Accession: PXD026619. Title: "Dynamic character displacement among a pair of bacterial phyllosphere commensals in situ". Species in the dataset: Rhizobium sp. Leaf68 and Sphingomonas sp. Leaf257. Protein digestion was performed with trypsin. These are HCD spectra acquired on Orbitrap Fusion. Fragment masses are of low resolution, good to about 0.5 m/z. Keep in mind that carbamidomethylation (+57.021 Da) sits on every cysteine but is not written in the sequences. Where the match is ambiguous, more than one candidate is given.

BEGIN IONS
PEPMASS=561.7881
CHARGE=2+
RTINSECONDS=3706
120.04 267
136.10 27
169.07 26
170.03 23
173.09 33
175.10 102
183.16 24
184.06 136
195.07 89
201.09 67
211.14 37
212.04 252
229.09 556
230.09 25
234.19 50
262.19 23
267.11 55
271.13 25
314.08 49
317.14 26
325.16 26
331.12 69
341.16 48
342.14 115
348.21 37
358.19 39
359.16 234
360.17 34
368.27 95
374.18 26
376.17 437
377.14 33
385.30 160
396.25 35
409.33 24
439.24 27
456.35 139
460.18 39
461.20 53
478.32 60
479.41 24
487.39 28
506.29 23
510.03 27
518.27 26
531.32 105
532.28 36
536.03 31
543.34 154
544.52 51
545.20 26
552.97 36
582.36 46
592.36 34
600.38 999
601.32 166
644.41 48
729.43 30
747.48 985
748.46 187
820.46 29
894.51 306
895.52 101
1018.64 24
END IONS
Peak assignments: 600.38: y6; 747.48: y7; 229.09: b2; 376.17: b3; 894.51: y8; 120.04: immonium F; 212.04: b2-NH3; 359.16: b3-NH3; 748.46: y7 M+1; 601.32: y6 M+1; 385.30: y3; 543.34: y5; 456.35: y4; 175.10: y1; 895.52: y8 M+1; 368.27: y3-NH3; 201.09: a2; 544.52: y5 M+1; 582.36: y6-H2O; 358.19: b3-H2O; 348.21: a3; 211.14: b2-H2O; 360.17: b3-NH3 M+1; 377.14: b3 M+1; 729.43: y7-H2O; 271.13: y2-NH3; 506.29: b4-NH3
Sequences that fit:
- NNFFGSAPLR | 99%
Modifications: none
Calculated monoisotopic mass: 1121.5618 Da
Error: -0.1 ppm
Cleavages seen: 7 of 9
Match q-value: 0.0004
Measured neutral mass: 1121.562 Da
Order taken from the database: P8-L9